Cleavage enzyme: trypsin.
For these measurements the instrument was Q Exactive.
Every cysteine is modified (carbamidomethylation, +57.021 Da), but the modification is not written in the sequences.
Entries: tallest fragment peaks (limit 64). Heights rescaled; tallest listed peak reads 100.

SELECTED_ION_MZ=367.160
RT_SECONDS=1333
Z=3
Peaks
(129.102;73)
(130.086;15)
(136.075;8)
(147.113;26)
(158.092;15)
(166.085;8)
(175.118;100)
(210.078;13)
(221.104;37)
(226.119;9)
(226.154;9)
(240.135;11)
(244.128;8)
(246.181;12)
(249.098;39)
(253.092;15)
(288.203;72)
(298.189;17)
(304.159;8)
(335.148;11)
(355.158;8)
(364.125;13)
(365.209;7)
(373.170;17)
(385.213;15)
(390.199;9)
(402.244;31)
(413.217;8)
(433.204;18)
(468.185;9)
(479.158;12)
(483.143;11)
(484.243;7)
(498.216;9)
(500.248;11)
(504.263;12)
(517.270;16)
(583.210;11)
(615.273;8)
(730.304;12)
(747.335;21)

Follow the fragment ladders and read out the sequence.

The precursor appears at m/z 367.160 with charge 3+; its neutral mass is 1098.458 Da.

Beginning at water plus a proton (19.018), read the y ions from the C-terminus:
y1 175.118: +156.100 = R
y2 288.203: +113.085 = L/I
y3 402.244: +114.041 = N
y4 517.270: +115.026 = D
y6 747.335: +230.065 = perhaps D + D
The gap from the last y ion to the whole peptide (MH+) is 352.13, which corresponds to a gap (residues unknown)

Beginning at a proton (1.007), read the b ions from the N-terminus:
b 468.185: +467.178 = a gap (residues unknown)
b 583.210: +115.025 = D

Across the two ladders, b 468.185 to the complement of y 747.335: 115.05 = D

So far the sequence reads (352.13 Da)DDDNLR, with masses in place of the unread parts. Leu and Ile weigh the same, so both are written L.

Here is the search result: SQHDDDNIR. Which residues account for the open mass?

- SQH: calculated 352.150, observed 352.13
Calculated mass 1098.469 Da; observed 1098.458 Da.

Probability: 0.90
Ion assignments: 158.092: y1-NH3; 175.118: y1; 253.092: HD internal; 288.203: y2; 335.148: b3-H2O; 385.213: y3-NH3; 402.244: y3; 468.185: b4; 483.143: HDDD internal; 498.216: y8-NH3(2+); 500.248: y4-NH3; 517.270: y4; 583.210: b5; 615.273: y5-NH3; 730.304: y6-NH3; 747.335: y6